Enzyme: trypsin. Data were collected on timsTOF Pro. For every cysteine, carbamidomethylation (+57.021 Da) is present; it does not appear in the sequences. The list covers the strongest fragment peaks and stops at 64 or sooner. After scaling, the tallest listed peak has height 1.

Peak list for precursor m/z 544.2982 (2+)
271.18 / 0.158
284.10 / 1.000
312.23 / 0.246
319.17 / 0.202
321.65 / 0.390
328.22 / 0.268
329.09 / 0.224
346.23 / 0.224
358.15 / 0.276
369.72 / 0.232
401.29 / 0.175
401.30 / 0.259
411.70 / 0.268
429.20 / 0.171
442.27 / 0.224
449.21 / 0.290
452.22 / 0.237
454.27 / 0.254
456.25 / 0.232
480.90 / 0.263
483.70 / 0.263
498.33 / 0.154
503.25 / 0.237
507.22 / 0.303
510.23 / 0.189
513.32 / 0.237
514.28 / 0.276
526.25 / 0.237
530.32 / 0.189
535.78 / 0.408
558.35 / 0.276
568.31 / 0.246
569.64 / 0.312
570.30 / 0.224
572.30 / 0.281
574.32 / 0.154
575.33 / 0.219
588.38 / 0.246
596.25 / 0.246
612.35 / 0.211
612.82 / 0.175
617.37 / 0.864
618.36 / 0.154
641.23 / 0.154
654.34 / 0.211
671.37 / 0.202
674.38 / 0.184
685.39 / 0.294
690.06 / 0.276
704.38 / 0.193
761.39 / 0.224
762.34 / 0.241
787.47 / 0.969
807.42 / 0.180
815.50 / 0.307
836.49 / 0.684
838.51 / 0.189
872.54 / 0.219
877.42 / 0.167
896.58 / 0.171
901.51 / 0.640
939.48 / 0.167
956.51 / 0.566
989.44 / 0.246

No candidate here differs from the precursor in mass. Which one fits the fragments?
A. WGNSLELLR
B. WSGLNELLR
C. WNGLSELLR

Answer: C
A count of matched b and y ions gives 4 for A, 3 for B and 6 for C.

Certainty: secure, 99%
Labelled peaks: 271.18 -> y2-17; 284.10 -> b2-17; 358.15 -> b3; 401.29 -> y3; 530.32 -> y4; 535.78 -> precursor-17^2; 617.37 -> y5; 787.47 -> y7; 901.51 -> y8